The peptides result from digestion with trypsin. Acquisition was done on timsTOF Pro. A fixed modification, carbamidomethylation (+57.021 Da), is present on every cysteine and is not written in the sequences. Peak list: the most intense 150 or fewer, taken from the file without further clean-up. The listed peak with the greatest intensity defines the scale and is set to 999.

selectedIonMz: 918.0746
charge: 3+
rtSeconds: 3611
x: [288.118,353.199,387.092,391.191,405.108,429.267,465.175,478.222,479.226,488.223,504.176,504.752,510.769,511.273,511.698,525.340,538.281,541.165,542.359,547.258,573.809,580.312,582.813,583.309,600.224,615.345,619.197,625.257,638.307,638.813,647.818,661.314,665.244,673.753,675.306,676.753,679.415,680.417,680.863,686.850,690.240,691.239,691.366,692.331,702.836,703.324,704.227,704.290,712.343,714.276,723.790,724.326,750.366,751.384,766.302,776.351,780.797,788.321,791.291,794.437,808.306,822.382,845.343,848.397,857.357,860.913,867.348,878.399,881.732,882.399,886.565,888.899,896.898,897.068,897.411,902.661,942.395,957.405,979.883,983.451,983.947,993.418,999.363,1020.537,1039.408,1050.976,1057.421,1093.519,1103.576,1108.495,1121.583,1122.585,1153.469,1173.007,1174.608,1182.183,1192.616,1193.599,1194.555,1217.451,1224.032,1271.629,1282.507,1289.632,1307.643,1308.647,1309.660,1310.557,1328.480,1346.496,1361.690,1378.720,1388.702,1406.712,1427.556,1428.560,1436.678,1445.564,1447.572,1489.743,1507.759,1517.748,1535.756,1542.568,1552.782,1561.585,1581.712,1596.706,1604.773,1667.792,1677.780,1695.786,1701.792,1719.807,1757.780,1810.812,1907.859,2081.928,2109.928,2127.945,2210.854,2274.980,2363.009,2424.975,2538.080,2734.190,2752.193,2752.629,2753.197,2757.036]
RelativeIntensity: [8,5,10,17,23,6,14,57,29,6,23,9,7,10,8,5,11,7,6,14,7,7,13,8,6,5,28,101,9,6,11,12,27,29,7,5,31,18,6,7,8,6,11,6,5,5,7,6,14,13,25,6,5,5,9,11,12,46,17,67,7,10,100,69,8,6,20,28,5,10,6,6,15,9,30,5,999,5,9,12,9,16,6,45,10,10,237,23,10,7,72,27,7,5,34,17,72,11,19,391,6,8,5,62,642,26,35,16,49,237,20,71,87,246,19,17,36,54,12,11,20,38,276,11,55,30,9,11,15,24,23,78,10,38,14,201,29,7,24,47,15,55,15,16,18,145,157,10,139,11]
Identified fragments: 391.191: y3; 478.222: y4; 625.257: y5; 788.321: y6; 845.343: y7; 942.395: y8; 1057.421: y9; 1217.451: y10; 1346.496: y11; 673.753: y11^2+; 1445.564: y12; 780.797: y13^2+; 979.883: y17^2+; 2210.854: y19; 2424.975: y21; 2538.080: y22; 429.267: b4; 542.359: b5; 679.415: b6; 794.437: b7; 1020.537: b9; 510.769: b9^2+; 1121.583: b10; 1192.616: b11; 1307.643: b12; 1406.712: b13; 1535.756: b14; 1695.786: b15; 848.397: b15^2+; 1810.812: b16; 1907.859: b17; 2127.945: b19; 2274.980: b20; 724.326: y6-CH4SO; 878.399: y8-CH4SO; 993.418: y9-CH4SO; 1039.408: y9-H2O; 600.224: y10-H2O^2+; 1328.480: y11-H2O; 665.244: y11-NH3^2+; 1427.556: y12-H2O; 714.276: y12-H2O^2+; 1542.568: y13-H2O; 1153.469: y20-H2O^2+; 1103.576: b10-H2O; 1174.608: b11-H2O; 1289.632: b12-H2O; 1388.702: b13-H2O; 1517.748: b14-H2O; 1677.780: b15-H2O; 896.898: b16-H2O^2+; 2109.928: b19-H2O; 1378.720: a13; 1507.759: a14; 1667.792: a15; 2752.193: precursor; 288.118: TAD internal; 405.108: ECD internal; 465.175: PGYM(+15.99) internal; 504.176: DVEC internal; 479.226: y4 M+1; 680.417: b6 M+1; 1122.585: b10 M+1; 1308.647: b12 M+1; 1309.660: b12 M+2; 1428.560: y12-H2O M+1; 2753.197: precursor M+1
Match: LTLTLHDPETADVECDPGYM(+15.99)STDR
Est. probability: 99%
PTMs: oxidation on M20 | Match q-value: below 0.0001